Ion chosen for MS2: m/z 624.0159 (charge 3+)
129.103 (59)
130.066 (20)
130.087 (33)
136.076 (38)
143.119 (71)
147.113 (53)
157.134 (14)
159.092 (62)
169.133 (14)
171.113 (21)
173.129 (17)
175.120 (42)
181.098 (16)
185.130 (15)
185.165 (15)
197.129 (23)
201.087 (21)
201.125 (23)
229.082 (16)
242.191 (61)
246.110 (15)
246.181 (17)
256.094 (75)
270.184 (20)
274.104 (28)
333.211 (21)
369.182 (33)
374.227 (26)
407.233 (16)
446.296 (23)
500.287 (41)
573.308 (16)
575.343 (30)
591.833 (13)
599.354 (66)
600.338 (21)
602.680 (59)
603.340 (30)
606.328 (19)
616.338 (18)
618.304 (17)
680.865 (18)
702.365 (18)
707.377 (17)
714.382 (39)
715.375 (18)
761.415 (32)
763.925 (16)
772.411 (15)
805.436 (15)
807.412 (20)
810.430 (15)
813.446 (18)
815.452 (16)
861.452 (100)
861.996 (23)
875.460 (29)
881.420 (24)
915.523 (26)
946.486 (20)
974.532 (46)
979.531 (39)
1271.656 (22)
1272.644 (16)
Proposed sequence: M[+15.9949]PVIK[+14.0157]PDIANWELSVK - 80%
Measured neutral mass: 1869.026 Da
Labelled peaks: y1-H2O (129.103), y1-NH3 (130.087), y1 (147.113), immonium W (159.092), b2-CH4SO (181.098), y2 (246.181), y3 (333.211), y4 (446.296), y5 (575.343), b5 (599.354), y12++ (707.377), y6 (761.415), y13++ (763.925), y14++ (813.446), y15++ (861.996), y7 (875.460), y8 (946.486), y11 (1271.656)

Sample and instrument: Sample source (organism): Homo sapiens. Sample details: material: kidney biopsy, formalin-fixed paraffin-embedded; clinical group: focal segmental glomerulosclerosis (children). The digesting enzyme was trypsin. These are HCD spectra acquired on Q Exactive HF.